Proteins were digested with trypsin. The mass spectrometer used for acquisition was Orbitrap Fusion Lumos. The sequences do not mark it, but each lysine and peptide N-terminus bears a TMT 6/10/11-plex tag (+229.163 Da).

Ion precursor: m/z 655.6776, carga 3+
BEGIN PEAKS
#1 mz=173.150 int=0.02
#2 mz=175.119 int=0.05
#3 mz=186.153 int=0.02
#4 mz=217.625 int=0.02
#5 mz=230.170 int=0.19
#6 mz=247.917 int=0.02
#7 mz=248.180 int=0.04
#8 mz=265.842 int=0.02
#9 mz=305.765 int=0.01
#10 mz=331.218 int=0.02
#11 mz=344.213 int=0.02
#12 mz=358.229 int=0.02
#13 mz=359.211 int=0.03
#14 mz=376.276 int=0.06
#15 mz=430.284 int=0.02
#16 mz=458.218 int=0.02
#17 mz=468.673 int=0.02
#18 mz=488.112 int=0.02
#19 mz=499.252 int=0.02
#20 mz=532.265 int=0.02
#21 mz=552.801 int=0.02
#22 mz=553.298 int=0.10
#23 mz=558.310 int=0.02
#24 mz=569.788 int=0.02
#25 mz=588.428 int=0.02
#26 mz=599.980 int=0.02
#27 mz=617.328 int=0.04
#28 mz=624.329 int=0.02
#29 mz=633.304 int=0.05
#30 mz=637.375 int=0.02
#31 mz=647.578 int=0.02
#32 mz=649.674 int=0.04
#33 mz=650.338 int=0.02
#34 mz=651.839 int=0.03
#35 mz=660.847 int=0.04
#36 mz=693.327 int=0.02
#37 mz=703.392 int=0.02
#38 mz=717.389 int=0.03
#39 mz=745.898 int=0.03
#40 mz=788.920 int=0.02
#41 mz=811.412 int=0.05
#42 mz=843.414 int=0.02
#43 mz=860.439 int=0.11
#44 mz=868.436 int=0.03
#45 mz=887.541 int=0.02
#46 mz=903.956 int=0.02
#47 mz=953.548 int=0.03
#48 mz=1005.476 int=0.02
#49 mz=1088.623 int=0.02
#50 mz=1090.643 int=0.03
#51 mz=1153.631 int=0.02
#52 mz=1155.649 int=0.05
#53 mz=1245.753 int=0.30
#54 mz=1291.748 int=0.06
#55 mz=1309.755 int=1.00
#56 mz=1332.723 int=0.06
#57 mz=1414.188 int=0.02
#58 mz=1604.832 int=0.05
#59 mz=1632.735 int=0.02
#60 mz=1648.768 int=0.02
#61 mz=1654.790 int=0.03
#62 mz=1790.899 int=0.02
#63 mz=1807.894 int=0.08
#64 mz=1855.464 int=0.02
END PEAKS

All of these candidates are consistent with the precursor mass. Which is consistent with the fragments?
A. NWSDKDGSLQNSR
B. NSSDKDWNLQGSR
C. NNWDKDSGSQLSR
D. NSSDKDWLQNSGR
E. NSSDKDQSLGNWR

Best fit: E
How many b and y ions match? 5 for A, 8 for B, 4 for C, 8 for D and 14 for E.

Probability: 0.99
Annotation: y1+ = 175.119; intact tag = 230.170; b1+ = 344.213; y3-NH3+ = 458.218; y4+ = 532.265; b6++ = 553.298; b7++ = 617.328; b4+ = 633.304; precursor-H2O+++ = 649.674; b8-H2O++ = 651.839; b8++ = 660.847; b9++ = 717.389; b10++ = 745.898; y12++ = 811.412; y7-NH3+ = 843.414; y7+ = 860.439; y9+ = 1332.723; b11+ = 1604.832; b12+ = 1790.899